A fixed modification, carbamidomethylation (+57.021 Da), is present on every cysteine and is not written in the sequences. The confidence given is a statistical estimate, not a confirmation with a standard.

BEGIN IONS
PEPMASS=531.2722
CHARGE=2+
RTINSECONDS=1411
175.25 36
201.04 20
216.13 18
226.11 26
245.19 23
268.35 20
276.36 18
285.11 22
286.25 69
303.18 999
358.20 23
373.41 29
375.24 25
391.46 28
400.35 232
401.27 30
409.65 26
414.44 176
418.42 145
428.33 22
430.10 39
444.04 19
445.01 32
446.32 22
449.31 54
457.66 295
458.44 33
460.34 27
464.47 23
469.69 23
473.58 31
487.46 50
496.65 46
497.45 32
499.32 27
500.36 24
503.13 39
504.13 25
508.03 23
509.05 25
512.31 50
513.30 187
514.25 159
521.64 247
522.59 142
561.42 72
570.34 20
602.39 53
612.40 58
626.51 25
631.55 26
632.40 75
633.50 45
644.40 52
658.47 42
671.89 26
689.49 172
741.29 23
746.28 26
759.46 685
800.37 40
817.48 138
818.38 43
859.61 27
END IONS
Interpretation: FPQSAIDQR
ID confidence: 99%
Precursor error: -0.3 ppm
Backbone bonds with an ion: 7 of 8
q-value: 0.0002
Marked peaks: y1 175.25, b2 245.19, y2-NH3 286.25, y2 303.18, y3-H2O or y7-H2O++ 400.35, y3 418.42, y8++ 457.66, b4 460.34, b5-H2O or y4-H2O 513.30, y5 602.39, b6 644.40, y6 689.49, b7 759.46, y7 817.48, y7 M+1 818.38

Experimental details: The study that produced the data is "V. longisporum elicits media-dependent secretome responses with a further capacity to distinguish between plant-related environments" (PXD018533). Sample organism: Verticillium longisporum. Conditions of this sample: strain: Vl43; material: culture supernatant (exoproteome); medium: simulated xylem medium; time: 4 days in test medium after 4 days pre-culture. Proteins were subjected to digestion with trypsin. Fragmentation by CID; spectra measured on LTQ Orbitrap Velos. Fragment m/z values are accurate only to about 0.5.